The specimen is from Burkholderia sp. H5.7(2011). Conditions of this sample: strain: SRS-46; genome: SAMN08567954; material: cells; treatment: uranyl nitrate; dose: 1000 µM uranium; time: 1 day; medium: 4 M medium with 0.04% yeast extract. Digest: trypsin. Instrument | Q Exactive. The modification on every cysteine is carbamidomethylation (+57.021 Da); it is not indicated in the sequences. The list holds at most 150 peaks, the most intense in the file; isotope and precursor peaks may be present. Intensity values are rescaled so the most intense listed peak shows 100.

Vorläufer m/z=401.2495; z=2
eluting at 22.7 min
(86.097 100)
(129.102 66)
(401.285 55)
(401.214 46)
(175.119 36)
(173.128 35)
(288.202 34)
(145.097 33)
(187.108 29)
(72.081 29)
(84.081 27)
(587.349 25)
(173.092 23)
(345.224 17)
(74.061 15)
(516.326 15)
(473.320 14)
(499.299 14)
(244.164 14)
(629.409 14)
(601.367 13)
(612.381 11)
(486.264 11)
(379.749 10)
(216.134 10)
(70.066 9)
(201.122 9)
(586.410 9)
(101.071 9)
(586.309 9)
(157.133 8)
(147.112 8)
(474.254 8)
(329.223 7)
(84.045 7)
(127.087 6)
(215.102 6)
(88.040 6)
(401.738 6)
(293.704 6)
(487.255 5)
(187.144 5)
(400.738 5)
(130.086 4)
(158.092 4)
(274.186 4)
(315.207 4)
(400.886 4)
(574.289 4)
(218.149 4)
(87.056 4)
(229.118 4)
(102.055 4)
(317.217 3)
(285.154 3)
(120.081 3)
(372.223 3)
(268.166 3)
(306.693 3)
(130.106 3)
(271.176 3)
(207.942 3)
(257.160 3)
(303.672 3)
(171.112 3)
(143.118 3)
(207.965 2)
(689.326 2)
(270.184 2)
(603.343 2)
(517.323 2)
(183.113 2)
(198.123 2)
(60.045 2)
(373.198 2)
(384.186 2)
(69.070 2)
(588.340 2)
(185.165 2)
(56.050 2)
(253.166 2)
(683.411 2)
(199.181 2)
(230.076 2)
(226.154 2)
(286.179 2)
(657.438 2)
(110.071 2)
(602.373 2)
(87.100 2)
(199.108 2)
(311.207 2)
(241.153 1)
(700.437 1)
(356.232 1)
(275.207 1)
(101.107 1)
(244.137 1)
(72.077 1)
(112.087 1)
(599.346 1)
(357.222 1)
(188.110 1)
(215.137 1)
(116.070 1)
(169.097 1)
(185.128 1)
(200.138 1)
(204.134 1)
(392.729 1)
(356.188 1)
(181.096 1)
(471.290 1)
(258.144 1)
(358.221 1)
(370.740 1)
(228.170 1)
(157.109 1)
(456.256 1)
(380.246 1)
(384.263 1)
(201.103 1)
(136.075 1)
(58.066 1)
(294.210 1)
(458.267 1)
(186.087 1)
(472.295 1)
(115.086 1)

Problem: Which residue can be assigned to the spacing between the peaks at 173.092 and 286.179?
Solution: The spacing comes out at 113.087. That corresponds to leucine or isoleucine (L/I), residue mass 113.084.

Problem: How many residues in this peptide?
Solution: Residue count: 7.

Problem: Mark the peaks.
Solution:
72.081	Imm-V
74.061	a1
86.097	Imm-L/I
87.100	Imm-L/I 13C
112.087	Imm-R-NH3
145.097	a2
157.109	y1-H2O
158.092	y1-NH3
173.092	b2
175.119	y1
257.160	y2-NH3
268.166	b3-H2O
274.186	y2
286.179	b3
306.693	y5-NH3^2
315.207	y5^2
345.224	y3
499.299	y4-NH3
516.326	y4
612.381	y5-NH3
629.409	y5
683.411	y6-NH3
700.437	y6

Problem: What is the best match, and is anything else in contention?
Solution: TAIK[Carbamyl]AVR
Reliability: probable, 90%
Next best: none

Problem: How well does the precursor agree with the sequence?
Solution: The computed m/z is 401.2507; the error is therefore -3.0 ppm.